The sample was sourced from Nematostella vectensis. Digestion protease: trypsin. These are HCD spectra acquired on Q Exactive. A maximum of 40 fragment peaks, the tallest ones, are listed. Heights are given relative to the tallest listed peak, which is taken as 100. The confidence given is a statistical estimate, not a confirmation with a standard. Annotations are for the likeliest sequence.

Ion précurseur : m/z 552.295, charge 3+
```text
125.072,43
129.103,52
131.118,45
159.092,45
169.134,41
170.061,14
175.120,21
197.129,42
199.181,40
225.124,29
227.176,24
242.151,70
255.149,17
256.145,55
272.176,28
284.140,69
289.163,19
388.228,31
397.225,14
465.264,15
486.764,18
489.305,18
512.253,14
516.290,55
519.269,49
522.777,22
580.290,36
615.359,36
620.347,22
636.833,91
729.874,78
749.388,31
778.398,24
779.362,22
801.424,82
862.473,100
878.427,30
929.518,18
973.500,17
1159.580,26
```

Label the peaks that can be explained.
159.092  immonium W
169.134  a2
175.120  y1
197.129  b2
256.145  internal PW-CO
284.140  internal PW
289.163  y2
388.228  y3
397.225  internal PWL
465.264  y8++
512.253  internal PWLD
516.290  y4
519.269  y13+++
522.777  y9++
580.290  y10++
615.359  y5
636.833  y11++
729.874  y12++
778.398  y13++
801.424  y7
929.518  y8
1159.580  y10

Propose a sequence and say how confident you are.
VPWLDDKGEVQVNR [0.99]